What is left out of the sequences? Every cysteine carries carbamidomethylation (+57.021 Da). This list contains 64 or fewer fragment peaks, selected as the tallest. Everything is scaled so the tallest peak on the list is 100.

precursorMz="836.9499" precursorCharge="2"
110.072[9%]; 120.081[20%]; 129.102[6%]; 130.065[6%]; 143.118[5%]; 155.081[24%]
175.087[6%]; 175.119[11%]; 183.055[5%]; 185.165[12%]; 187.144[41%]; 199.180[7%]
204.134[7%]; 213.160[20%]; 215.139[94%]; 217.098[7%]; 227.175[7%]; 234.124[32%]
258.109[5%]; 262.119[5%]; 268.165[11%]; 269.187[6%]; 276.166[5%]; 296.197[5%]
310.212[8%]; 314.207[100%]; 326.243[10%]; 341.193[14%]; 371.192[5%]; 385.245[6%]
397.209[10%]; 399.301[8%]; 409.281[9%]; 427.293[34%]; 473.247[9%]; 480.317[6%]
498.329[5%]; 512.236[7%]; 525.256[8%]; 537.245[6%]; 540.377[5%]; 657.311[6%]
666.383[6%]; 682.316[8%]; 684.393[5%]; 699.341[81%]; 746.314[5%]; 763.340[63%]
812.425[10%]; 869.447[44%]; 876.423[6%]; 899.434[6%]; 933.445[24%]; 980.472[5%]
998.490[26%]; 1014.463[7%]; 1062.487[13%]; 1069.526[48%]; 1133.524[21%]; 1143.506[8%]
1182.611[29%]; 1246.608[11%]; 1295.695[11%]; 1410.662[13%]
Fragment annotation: 175.119 (y1), 276.166 (y2), 537.245 (y4), 763.340 (y6), 876.423 (y7), 933.445 (y8), 1062.487 (y9), 1133.524 (y10), 1246.608 (y11), 215.139 (b2), 314.207 (b3), 427.293 (b4), 540.377 (b5), 473.247 (y4-CH4SO), 699.341 (y6-CH4SO), 746.314 (y6-NH3), 812.425 (y7-CH4SO), 869.447 (y8-CH4SO), 998.490 (y9-CH4SO), 1069.526 (y10-CH4SO), 1182.611 (y11-CH4SO), 1295.695 (y12-CH4SO), 296.197 (b3-H2O), 409.281 (b4-H2O), 187.144 (a2), 185.165 (internal IV-CO), 199.180 (internal II-CO), 213.160 (internal IV), 227.175 (internal II), 258.109 (internal AEG), 268.165 (internal GIP), 326.243 (internal IVI), 371.192 (internal IAEG), 397.209 (internal EGIP)
Candidate: TIVIIAEGIPENM(+15.99)TR (prob. 0.99)
Elemental formula: C72H125N19O24S | Theoretical neutral mass: 1671.8866 Da | Explained intensity: 75% | Backbone bonds with an ion: 11 of 14 | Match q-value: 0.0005 | Neutral mass: 1671.885 Da | Cleavage: one end was not made by the enzyme | Stretches of unproven order: T1-I2, P10-E11, N12-M13

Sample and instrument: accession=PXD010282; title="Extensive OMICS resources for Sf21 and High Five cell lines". The study's record names Spodoptera frugiperda and Trichoplusia ni. Sample details: strain: Sf21; material: cells; extract: tryptic peptides, high pH reversed-phase prefractionated; method: MaxQuant Andromeda peak list, HCD FTMS. Proteolysis: trypsin. Fragment m/z values are singly charged equivalents where a charge could be assigned, and as recorded otherwise.